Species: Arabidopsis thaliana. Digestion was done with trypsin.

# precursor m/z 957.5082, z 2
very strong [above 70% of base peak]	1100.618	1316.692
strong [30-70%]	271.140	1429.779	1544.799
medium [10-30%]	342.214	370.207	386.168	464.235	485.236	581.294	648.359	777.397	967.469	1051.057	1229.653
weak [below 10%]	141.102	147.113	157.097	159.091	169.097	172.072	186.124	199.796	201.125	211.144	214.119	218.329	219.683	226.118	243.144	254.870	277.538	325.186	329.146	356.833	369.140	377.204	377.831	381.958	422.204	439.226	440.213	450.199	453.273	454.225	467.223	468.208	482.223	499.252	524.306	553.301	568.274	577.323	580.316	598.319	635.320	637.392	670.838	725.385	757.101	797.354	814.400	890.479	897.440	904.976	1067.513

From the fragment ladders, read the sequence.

The precursor at m/z 957.5082, charge 2+, has a neutral mass of 1913.002 Da.

y series, read from the C-terminus, beginning at water plus a proton (19.018):
y1 147.113: +128.095 = K
y3 377.204: +230.091 = possibly E + T, or M + V
y4 464.235: +87.031 = S
y5 577.323: +113.088 = L/I
y6 648.359: +71.036 = A
y7 777.397: +129.038 = E
y8 890.479: +113.082 = L/I
y10 1100.618: +210.139 = possibly L/I + P
y11 1229.653: +129.035 = E
y12 1316.692: +87.039 = S
y13 1429.779: +113.087 = L/I
y14 1544.799: +115.020 = D
Mass difference, last y ion to MH+: 369.21 = a stretch that the mass alone does not identify

The b series goes from the N-terminus, and its starting value is a proton (1.007):
b? 157.097: +156.090 = possibly R, or G + V
b? 271.140: +114.043 = N
b? 370.207: +99.067 = V
b? 485.236: +115.029 = D
b? 598.319: +113.083 = L/I
b? 814.400: +216.081 = possibly C + L/I, or D + T, or E + S

These singly charged ions give only part of the sequence: [gap 156.090]NVDLSE[gap 210.139]LEALS[gap 230.091]K. Read L as L or I.

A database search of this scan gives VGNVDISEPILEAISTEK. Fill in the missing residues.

VG weighs 156.090, for the gap of 156.090.
PI weighs 210.137, for the gap of 210.139.
TE weighs 230.090, for the gap of 230.091.
Whole peptide: calculated 1912.999 Da, measured 1913.002.

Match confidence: 99%
Annotation: y12+ at 1316.692 | y10+ at 1100.618 | y14+ at 1544.799 | b3+ at 271.140 | y13+ at 1429.779 | y11+ at 1229.653 | b5+ at 485.236 | a4+ at 342.214 | y4+ at 464.235 | b6-NH3+ at 581.294 | b4+ at 370.207 | internal-GNVD at 386.168 | y6+ at 648.359 | y7+ at 777.397 | y5+ at 577.323 | b6+ at 598.319 | y8+ at 890.479 | b5-H2O+ at 467.223 | internal-NV-CO at 186.124 | internal-PILEA at 524.306 | internal-PILEAI at 637.392 | b5-NH3+ at 468.208 | b8+ at 814.400 | b2+ at 157.097 | b8-NH3+ at 797.354 | internal-NVD at 329.146 | y3+ at 377.204 | internal-NV at 214.119 | internal-IS at 201.125 | internal-GN at 172.072 | internal-EPIL at 453.273 | b6-H2O+ at 580.316 | internal-PI at 211.144 | a3+ at 243.144 | y1+ at 147.113